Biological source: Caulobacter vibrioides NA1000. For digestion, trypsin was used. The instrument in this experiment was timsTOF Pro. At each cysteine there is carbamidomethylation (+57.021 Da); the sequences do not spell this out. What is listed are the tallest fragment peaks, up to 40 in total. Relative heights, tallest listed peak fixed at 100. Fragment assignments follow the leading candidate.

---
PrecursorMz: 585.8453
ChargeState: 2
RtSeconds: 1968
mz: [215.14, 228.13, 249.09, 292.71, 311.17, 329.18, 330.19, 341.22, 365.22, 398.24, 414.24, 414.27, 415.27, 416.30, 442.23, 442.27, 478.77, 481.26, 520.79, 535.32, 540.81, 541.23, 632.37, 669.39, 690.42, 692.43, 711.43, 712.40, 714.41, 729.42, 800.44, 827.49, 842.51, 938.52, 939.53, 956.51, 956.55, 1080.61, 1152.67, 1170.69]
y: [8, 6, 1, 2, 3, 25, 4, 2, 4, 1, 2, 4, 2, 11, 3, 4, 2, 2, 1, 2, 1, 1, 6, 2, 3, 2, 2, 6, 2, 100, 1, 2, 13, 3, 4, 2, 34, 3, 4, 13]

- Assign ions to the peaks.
  729.42	y6
956.55	y8
329.18	b3
842.51	y7
1170.69	p
416.30	y3
215.14	b2
712.40	y6-NH3
632.37	y5
228.13	internal IN
442.27	b4
365.22	y6++
939.53	y8-NH3
414.27	a4
442.23	internal PTDK
311.17	b3-H2O
535.32	y9++
478.77	y8++
341.22	internal INI

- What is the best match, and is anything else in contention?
  TINIPTDKIR
How sure: very high, 99%
Lower-ranked matches: n/a

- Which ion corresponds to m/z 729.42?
  m/z 729.42 is labelled y6, which refers to the last 6 residues (PTDKIR), charge 1+.